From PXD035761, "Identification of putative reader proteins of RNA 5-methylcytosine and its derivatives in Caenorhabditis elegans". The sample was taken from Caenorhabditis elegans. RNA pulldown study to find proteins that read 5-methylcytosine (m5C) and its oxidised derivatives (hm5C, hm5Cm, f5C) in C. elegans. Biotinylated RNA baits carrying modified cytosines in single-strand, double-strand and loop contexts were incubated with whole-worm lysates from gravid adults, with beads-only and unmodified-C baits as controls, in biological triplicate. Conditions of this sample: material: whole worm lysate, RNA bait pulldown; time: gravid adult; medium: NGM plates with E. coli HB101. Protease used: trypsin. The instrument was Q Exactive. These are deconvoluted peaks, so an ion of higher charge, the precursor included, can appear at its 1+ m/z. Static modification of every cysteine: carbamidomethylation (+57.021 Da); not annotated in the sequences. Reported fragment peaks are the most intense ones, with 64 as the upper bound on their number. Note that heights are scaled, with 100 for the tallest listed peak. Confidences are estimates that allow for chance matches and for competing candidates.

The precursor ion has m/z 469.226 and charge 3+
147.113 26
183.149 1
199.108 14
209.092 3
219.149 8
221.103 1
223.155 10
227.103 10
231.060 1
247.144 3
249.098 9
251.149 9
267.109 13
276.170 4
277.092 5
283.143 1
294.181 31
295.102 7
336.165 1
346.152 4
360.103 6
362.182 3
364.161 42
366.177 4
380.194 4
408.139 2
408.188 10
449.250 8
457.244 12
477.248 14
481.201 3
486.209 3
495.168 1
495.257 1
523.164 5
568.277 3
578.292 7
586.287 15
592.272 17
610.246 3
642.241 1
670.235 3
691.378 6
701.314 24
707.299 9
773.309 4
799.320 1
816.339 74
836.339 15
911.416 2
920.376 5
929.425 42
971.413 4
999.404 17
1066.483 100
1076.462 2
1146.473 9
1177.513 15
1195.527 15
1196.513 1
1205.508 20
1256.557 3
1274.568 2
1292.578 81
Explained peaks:
- 147.11: y1
- 294.18: y2
- 457.24: y3
- 586.29: y4
- 701.31: y5
- 816.34: y6
- 929.43: y7
- 1066.48: y8
- 1195.53: y9
- 1292.58: y10
- 477.25: b4
- 276.17: y2-H2O
- 568.28: y4-H2O
- 799.32: y6-NH3
- 911.42: y7-H2O
- 1177.51: y9-H2O
- 1274.57: y10-H2O
- 183.15: a2
- 449.25: a4
- 199.11: internal PE-CO
- 209.09: internal PE-H2O
- 223.16: internal HI-CO
- 227.10: internal PE
- 231.06: internal N[Deamidated]D
- 249.10: internal EH-H2O
- 251.15: internal HI
- 267.11: internal EH
- 346.15: internal PEH-H2O
- 360.10: internal N[Deamidated]DE
- 362.18: internal EHI-H2O
- 364.16: internal PEH
- 366.18: internal HIN[Deamidated]
- 380.19: internal EHI
- 408.14: internal DEY
- 481.20: internal HIN[Deamidated]D
- 523.16: internal N[Deamidated]DEY
- 592.27: internal PEHIN[Deamidated]
- 707.30: internal PEHIN[Deamidated]D
ID: IPEHIN[Deamidated]DEYFK (confident)
Elemental formula: C65H92N14O21
Explained intensity: 82%
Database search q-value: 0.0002
Protein: Large ribosomal subunit protein eL6 (rpl-6, P47991)
Position in protein: 136-146
Organism: Caenorhabditis elegans
Neutral mass: 1404.656 Da
Order taken from the database: none